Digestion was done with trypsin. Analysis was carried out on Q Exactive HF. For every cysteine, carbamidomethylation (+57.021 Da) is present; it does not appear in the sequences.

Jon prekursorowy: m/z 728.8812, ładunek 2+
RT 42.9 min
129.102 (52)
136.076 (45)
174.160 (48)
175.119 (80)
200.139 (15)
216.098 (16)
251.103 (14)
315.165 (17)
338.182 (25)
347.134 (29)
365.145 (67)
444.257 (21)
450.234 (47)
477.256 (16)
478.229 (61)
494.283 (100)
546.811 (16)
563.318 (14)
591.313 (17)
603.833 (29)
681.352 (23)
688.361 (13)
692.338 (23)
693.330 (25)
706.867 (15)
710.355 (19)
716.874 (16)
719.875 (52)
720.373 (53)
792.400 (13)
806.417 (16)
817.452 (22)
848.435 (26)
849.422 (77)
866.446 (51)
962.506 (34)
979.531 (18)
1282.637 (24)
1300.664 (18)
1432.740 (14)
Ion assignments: 175.119 -> y1, 494.283 -> y3, 710.355 -> y5, 866.446 -> y7, 979.531 -> y8, 546.811 -> y9++, 603.833 -> y10++, 251.103 -> b2, 365.145 -> b3, 478.229 -> b4, 591.313 -> b5, 1282.637 -> b11, 477.256 -> y3-NH3, 693.330 -> y5-NH3, 792.400 -> y6-NH3, 849.422 -> y7-NH3, 962.506 -> y8-NH3, 347.134 -> b3-H2O, 450.234 -> a4, 563.318 -> a5, 719.875 -> precursor-H2O++, 720.373 -> precursor-NH3++, 315.165 -> int(SNL), 136.076 -> imm. Y
Best hit: YSNLIGVTDYRR (prob. 0.70); or YSNLLGVTDYRR (prob. 0.25)
The sequence fits with Ile and with Leu.
Measured neutral mass: 1455.748 Da